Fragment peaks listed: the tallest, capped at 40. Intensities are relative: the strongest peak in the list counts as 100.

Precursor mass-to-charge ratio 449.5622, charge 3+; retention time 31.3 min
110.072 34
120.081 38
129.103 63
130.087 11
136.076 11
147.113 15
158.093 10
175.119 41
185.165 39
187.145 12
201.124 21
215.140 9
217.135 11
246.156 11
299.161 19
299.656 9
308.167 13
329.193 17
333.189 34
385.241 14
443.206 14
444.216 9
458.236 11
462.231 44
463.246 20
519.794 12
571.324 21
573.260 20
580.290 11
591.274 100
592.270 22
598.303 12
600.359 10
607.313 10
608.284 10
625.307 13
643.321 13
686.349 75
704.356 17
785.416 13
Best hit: QWQSLIEESAR (confidence 99%)
Molecular formula: C58H91N17O20 | Intensity explained: 46% | Bond coverage: 7 of 10 | Protein: Serine/threonine-protein kinase PAK 4 (PAK4, O96013) | Protein positions: 38-48 | Observed mass: 1345.665 Da
Ion assignments:
110.072 34 n/a
120.081 38 n/a
129.103 63 n/a
130.087 11 n/a
136.076 11 n/a
147.113 15 n/a
158.093 10 y1-NH3
175.119 41 y1
185.165 39 n/a
187.145 12 n/a
201.124 21 internal-SL
215.140 9 n/a
217.135 11 n/a
246.156 11 y2
299.161 19 n/a
299.656 9 n/a
308.167 13 n/a
329.193 17 n/a
333.189 34 y3
385.241 14 n/a
443.206 14 b3
444.216 9 n/a
458.236 11 n/a
462.231 44 y4
463.246 20 n/a
519.794 12 n/a
571.324 21 n/a
573.260 20 y5-H2O
580.290 11 n/a
591.274 100 y5
592.270 22 n/a
598.303 12 n/a
600.359 10 n/a
607.313 10 n/a
608.284 10 n/a
625.307 13 b5-H2O
643.321 13 b5
686.349 75 y6-H2O
704.356 17 y6
785.416 13 n/a

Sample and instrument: The sample was prepared from Homo sapiens. The digest was prepared with trypsin. Precursors were fragmented using HCD.